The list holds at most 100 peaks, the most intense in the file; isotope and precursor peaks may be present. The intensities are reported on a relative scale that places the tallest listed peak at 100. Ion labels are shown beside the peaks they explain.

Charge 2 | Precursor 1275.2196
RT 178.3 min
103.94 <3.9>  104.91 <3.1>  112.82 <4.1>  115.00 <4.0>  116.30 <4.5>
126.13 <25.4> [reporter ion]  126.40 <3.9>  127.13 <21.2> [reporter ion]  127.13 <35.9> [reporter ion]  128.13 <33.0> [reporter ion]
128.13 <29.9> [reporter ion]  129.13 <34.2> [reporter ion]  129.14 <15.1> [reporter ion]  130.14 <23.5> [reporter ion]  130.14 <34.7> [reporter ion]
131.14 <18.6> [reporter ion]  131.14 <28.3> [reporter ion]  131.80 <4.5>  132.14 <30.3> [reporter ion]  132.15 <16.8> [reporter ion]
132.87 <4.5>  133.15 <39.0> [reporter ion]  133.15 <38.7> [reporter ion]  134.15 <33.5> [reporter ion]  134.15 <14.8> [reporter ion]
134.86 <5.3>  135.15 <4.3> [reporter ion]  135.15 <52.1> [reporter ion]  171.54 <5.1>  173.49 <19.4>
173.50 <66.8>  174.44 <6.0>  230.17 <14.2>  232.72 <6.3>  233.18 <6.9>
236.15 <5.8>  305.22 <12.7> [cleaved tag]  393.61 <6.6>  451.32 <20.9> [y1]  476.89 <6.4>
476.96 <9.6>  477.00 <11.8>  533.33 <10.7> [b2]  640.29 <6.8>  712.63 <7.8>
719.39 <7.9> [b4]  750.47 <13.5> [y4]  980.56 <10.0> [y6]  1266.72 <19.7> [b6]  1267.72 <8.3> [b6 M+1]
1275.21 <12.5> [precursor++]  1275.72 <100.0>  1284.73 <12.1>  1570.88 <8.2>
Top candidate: [TMTpro]-IDADK[TMTpro]DGFVTEGELK[TMTpro] (0.90)
PTMs: a TMTpro tag on the N-terminus, a TMTpro tag on K5 and a TMTpro tag on K15; Elemental formula: C95[13C]21H188N20[15N]6O36; Calculated mass: 2548.4206 Da; Precursor error: +1.6 ppm; Matched intensity: 66%; Cleavages seen: 6 of 14; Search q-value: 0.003; From protein: Calumenin (Calu, Q6XLQ8); Precursor neutral mass: 2548.425 Da

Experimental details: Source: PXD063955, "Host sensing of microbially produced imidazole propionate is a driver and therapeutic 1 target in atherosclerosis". organism=Mus musculus. Enzymatic digestion was performed using trypsin. Instrument: Orbitrap Fusion, HCD.